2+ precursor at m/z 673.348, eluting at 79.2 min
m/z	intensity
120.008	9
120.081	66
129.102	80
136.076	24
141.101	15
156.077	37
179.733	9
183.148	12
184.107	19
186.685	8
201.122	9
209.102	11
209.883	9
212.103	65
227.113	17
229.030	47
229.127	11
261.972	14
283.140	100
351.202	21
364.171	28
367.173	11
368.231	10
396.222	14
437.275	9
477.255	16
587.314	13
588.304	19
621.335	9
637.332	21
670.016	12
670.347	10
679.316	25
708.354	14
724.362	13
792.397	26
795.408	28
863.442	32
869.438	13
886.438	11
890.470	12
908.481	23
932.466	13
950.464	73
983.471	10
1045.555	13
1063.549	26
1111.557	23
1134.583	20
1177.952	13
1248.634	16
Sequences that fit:
1. PNALSALSDLHAH [firm]
Monoisotopic mass: 1344.6786 Da
Share of listed intensity explained: 48%
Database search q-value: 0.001
From protein: Hemoglobin subunit alpha (HBA1, P69905)
Organism: Homo sapiens
Fragment matches: y1 (156.08), a2 (184.11), int LS (201.12), y2-H2O (209.10), b2 (212.10), y2 (227.11), b3 (283.14), y3 (364.17), b4 (396.22), y4 (477.26), y6 (679.32), y7 (792.40), y8 (863.44), b9 (869.44), y9-H2O (932.47), y9 (950.46), y10 (1063.55), y11 (1134.58), y12 (1248.63)

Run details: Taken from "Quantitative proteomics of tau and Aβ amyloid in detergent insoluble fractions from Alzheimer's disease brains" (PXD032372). The origin of the sample is Homo sapiens. Sample details: material: frontal cortex; clinical group: Alzheimer's disease. enzyme=Lys-N. The fragmentation method was HCD, and the measurements were made on Orbitrap Eclipse.